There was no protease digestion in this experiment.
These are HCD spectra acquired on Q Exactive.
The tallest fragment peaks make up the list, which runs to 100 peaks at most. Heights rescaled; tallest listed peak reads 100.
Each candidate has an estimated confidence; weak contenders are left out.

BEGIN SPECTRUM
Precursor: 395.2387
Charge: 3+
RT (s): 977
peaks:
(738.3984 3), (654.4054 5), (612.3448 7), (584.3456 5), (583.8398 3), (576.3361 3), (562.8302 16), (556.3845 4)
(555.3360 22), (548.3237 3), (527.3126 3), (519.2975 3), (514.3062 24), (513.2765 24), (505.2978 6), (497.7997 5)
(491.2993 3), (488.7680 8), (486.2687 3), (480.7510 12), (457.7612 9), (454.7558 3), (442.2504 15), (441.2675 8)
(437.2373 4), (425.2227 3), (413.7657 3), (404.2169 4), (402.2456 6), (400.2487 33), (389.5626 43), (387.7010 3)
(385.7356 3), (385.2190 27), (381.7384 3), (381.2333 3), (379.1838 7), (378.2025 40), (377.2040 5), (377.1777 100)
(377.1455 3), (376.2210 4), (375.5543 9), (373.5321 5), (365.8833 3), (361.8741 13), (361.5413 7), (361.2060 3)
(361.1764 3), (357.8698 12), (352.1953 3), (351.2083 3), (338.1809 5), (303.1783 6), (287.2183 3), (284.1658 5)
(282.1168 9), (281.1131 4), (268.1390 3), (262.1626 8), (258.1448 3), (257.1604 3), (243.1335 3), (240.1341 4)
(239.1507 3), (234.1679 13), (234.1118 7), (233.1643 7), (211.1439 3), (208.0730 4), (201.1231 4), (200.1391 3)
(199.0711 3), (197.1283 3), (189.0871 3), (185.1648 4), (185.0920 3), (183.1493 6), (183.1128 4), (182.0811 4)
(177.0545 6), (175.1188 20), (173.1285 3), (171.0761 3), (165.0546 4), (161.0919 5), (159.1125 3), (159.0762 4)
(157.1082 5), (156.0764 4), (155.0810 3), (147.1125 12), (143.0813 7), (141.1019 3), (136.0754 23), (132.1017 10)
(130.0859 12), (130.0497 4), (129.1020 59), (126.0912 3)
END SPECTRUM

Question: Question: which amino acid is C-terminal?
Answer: Arginine [R].

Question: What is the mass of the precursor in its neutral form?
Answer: Subtract 1.00728 from the m/z and multiply the result by 3: 1182.694 Da.

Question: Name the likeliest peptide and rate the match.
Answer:
1) RRELVQVQR (very likely, 85%)
2) REVQLRVQR (long shot, 15%)

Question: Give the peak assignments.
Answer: 157.1082 -> b2++ | 175.1188 -> y1 | 303.1783 -> y2 | 385.2190 -> y3-NH3 | 389.5626 -> p-NH3+++ | 402.2456 -> y3 | 425.2227 -> b3-NH3 | 441.2675 -> b7++ | 442.2504 -> b3 | 505.2978 -> b8++ | 513.2765 -> y4-NH3 | 514.3062 -> y8++ | 555.3360 -> b4 | 612.3448 -> y5-NH3 | 654.4054 -> b5